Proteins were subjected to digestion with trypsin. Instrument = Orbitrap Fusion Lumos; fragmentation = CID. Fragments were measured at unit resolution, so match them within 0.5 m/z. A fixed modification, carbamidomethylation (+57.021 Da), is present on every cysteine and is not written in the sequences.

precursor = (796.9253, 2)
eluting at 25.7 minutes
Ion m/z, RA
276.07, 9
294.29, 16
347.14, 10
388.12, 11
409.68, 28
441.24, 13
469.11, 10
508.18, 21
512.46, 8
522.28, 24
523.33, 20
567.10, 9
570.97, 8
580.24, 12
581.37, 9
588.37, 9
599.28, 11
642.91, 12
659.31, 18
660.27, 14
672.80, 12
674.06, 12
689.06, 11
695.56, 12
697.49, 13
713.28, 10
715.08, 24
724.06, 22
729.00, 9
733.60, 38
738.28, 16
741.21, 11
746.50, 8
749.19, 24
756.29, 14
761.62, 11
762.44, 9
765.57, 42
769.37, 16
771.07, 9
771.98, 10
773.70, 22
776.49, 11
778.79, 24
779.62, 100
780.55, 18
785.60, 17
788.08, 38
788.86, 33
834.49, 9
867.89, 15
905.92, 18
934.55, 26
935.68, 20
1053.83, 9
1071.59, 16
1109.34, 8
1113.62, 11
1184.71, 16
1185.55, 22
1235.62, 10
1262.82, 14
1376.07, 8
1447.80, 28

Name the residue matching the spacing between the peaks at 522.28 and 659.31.
That is a gap of 137.03, so it matches histidine (H) (residue mass 137.06).

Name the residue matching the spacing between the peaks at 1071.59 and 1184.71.
The observed gap, 113.12, agrees with the residue mass of leucine or isoleucine (L/I), 113.08.

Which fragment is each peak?
b3-H2O (276.07), b3 (294.29), y4 (388.12), b5 (522.28), y6 (588.37), b6 (659.31), b15²⁺ (724.06), y8 (776.49), p-H2O²⁺ (788.08), y10 (934.55), y10 isotope (935.68), y11 (1071.59), y12 (1184.71)

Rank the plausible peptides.
HGVDIHTGTSVTGIAK
P(correct): 99%
Other candidates: none

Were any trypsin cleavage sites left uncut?
No site was missed.

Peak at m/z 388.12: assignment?
The signal at m/z 388.12 is annotated y4: the last 4 residues (GIAK), charge 1+.